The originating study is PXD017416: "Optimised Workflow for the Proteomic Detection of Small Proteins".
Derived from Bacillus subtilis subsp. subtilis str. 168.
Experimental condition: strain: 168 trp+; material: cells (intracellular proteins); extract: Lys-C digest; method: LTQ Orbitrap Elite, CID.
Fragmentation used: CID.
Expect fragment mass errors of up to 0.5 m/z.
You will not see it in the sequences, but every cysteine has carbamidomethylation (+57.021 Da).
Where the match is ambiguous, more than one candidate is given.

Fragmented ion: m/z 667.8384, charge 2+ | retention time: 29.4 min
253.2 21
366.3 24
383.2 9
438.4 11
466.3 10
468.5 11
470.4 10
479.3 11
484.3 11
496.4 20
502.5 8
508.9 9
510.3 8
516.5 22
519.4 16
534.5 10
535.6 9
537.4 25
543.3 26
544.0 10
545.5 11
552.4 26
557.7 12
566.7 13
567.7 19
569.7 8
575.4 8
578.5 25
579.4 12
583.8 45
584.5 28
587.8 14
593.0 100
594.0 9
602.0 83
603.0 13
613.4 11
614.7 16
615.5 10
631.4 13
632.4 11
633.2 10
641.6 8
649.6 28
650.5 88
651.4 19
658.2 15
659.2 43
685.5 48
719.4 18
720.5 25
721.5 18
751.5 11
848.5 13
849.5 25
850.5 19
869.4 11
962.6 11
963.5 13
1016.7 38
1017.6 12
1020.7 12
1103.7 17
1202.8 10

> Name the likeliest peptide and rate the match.
AELNRTPSFSVN
Conf.: 0.99

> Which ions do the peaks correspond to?
466.3  y4
650.5  y6
751.5  y7
584.5  b5
685.5  b6
1016.7  b9
1103.7  b10
1202.8  b11
602.0  b11++
659.2  p-H2O++
651.4  y6 13C
1017.6  b9 13C

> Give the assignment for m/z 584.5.
The m/z 584.5 peak is b5, meaning the first 5 residues (AELNR), charge 1+.

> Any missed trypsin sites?
Missed sites: 1, after R5.

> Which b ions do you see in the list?
b5, b6, b9, b10 and b11.